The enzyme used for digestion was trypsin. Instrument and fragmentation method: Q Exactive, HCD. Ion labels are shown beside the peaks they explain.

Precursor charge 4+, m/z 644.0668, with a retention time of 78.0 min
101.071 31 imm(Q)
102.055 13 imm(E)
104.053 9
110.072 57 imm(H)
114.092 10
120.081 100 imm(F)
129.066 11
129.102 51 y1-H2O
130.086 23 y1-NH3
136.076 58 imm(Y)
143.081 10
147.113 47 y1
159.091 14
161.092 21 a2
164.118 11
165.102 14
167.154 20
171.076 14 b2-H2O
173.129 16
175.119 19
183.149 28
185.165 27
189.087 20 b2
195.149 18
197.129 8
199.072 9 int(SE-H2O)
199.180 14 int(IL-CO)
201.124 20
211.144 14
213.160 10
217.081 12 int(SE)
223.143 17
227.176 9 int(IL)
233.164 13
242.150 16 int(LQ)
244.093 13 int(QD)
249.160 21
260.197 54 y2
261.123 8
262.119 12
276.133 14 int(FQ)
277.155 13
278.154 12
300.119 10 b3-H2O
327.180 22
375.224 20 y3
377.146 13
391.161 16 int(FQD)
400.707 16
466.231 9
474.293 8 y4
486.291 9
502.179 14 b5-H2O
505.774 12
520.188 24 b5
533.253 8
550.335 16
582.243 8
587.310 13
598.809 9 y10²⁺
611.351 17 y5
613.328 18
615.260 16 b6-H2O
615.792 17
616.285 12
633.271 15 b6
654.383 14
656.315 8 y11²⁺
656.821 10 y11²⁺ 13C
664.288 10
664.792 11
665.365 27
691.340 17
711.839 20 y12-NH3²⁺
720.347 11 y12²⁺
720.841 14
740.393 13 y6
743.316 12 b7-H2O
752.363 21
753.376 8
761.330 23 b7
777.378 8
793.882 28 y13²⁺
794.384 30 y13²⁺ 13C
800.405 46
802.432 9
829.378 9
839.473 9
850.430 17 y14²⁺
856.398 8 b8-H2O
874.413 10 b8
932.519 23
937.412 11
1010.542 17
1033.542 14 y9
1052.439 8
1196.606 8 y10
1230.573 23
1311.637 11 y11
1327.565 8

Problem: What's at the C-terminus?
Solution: Residue: lysine (K).

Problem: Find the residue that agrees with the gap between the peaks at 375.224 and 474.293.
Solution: Measured gap 99.069 versus residue mass 99.068: a match to valine (V).

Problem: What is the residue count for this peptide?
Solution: The peptide has 22 residues.

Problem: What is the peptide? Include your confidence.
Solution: TSESDLQILFQDYGHVEHVDLK - near certain

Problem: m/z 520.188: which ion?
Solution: The peak at m/z 520.188 is the ion b5, which here means the first 5 residues (TSESD), charge 1+.

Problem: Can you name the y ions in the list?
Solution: y1, y2, y3, y4, y5, y6, y9, y10, y11, y12, y13 and y14.

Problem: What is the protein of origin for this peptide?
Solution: Probable RNA-binding protein CG14230 (CG14230, Q9VWD4), residues 15 to 36.

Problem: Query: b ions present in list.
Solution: b2, b5, b6, b7 and b8.